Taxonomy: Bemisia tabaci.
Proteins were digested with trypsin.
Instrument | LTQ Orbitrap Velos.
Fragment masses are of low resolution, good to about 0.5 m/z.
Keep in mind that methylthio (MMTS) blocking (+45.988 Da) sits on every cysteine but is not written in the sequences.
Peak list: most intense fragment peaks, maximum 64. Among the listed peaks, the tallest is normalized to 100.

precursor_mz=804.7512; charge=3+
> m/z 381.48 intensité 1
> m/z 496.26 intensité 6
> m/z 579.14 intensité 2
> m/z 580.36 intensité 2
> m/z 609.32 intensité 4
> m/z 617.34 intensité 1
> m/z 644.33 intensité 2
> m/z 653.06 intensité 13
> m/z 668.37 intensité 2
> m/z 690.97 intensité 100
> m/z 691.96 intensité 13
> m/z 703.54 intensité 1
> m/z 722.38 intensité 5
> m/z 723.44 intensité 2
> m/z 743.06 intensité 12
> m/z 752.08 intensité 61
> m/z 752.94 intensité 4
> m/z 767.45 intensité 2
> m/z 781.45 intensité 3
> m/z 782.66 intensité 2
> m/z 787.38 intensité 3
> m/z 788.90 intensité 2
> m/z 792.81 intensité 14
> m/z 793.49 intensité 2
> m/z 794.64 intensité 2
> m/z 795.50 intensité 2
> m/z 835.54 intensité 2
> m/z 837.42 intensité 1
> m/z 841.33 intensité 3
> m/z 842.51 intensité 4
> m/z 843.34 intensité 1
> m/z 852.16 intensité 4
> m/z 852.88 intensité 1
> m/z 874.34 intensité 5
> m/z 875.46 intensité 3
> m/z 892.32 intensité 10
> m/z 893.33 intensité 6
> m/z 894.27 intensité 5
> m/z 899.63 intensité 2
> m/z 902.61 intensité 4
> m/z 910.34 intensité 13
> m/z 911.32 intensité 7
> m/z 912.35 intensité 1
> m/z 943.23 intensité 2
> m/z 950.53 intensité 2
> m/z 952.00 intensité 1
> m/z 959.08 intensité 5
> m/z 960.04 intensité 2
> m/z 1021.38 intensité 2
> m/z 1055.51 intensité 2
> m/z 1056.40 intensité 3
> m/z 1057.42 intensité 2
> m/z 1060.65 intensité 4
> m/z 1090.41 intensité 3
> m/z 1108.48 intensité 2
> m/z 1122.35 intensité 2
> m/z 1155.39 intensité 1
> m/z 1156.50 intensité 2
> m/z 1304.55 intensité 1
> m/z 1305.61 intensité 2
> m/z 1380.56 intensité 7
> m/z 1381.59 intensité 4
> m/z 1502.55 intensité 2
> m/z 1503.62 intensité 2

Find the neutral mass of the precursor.
2411.232 Da, found by subtracting 1.00728 from the m/z and multiplying the difference by 3.

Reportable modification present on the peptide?
No, there is none to report.

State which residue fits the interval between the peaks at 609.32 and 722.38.
Peak-to-peak difference 113.06; matches leucine or isoleucine (L/I), residue mass 113.08.

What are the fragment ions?
496.26 [y4], 609.32 [y5 +L], 722.38 [y6 +L], 653.06 [y12^2], 752.08 [y14^2 +PT], 852.16 [y16^2 +TV], 910.34 [b8], 1108.48 [b10 +PT], 902.61 [b17^2], 959.08 [b18^2 +L], 743.06 [y14-H2O^2], 892.32 [b8-H2O], 792.81 [y15-H2O^2 or y15-NH3^2], 723.44 [y6 iso1], 893.33 [b8-H2O iso1], 911.32 [b8 iso1]

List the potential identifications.
FQSFSLTVPTPADGEILLDFSK [99%]

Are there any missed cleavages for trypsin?
No missed sites.

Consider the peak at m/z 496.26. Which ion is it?
Ion: y4. m/z: 496.26. Corresponds to the last 4 residues (DFSK), charge 1+.

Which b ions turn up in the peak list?
b8, b10, b17 and b18.